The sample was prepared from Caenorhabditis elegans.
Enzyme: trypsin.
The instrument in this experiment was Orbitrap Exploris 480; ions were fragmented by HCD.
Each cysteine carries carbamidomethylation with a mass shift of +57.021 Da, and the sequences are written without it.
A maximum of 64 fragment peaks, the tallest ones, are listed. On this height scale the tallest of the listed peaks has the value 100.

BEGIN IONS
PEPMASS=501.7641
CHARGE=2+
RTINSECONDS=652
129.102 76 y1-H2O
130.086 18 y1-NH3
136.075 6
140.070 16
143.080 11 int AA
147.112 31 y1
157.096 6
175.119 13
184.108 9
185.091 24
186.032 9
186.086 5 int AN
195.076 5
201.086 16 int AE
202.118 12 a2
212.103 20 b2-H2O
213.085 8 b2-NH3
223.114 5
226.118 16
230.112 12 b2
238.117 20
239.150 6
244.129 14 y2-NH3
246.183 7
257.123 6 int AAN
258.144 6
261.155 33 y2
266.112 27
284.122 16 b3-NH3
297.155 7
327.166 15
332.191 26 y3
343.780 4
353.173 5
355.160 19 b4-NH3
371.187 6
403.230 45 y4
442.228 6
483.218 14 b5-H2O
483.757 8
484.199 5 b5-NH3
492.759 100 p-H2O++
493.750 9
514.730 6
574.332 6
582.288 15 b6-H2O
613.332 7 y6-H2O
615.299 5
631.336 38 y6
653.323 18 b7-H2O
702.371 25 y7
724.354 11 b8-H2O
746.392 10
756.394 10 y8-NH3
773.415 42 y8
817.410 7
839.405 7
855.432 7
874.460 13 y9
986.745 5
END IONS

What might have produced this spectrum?
QTAAEVAANK
Probability: 99%

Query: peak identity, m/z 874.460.
The peak at m/z 874.460 comes from y9, that is, the last 9 residues (TAAEVAANK), charge 1+.

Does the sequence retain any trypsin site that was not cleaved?
There are none.

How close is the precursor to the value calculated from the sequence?
The mass error is -0.5 ppm, as the calculated m/z is 501.7644.

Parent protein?
Uncharacterized protein F07F6.4 (F07F6.4, Q09531), residues 245 to 254.